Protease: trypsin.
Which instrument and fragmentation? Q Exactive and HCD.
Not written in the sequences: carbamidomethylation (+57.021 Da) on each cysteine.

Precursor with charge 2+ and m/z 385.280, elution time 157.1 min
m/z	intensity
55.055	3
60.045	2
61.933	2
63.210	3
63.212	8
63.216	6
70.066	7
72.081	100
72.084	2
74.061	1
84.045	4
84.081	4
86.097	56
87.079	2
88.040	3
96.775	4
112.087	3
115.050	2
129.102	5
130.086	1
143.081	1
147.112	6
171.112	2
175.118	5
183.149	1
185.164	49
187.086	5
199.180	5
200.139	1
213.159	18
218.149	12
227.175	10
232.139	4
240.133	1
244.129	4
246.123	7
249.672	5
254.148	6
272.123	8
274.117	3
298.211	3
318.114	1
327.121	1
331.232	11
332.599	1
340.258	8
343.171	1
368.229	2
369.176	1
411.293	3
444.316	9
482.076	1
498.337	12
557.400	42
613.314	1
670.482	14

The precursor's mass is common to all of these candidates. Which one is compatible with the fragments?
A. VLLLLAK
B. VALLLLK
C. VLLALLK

It is A, VLLLLAK.

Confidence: firm, 99%
What each peak is: y1 (147.112); y2 (218.149); y3 (331.232); y4 (444.316); y5 (557.400); y6 (670.482); b2 (213.159); y1-H2O (129.102); y1-NH3 (130.086); y2-H2O (200.139); a2 (185.164); internal-LL-CO (199.180); internal-LL (227.175); internal-LLA (298.211); internal-LLL (340.258); internal-LLLA (411.293); Imm-V (72.081); Imm-K-NH3 (84.081); Imm-L/I (86.097)